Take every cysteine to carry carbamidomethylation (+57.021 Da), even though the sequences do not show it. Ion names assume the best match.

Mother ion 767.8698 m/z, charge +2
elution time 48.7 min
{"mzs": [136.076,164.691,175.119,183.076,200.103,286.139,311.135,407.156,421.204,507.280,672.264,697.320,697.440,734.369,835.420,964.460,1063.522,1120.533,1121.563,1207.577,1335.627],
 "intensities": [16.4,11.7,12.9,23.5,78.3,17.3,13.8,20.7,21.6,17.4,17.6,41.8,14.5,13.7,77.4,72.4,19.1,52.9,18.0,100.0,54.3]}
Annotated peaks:
175.119  y1
183.076  b2-NH3
200.103  b2
286.139  int GVE
311.135  b3-NH3
734.369  y6
835.420  y7
964.460  y8
1063.522  y9
1120.533  y10
1207.577  y11
1335.627  y12
Matches:
  AQQSGVETSELTER	almost certain
Chemical formula: C61H103N19O27
Monoisotopic mass: 1533.7271 Da
Precursor mass error: -1.3 ppm
Share of listed intensity explained: 75%
Cleavages seen: 8 of 13
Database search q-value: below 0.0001
Protein match: cysteine--tRNA ligase (CHLRE_01g069472v5, A0A2K3E8I8)
Protein positions: 114-127
Protein's organism: Chlamydomonas reinhardtii

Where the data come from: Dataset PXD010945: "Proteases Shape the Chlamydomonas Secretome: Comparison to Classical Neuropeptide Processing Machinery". This one is from Chlamydomonas reinhardtii. Recorded for this sample: material: soluble secretome of mating gametes; extract: SDS-PAGE gel slice, tryptic digest. The protease here was trypsin. Acquisition instrument: Orbitrap Fusion.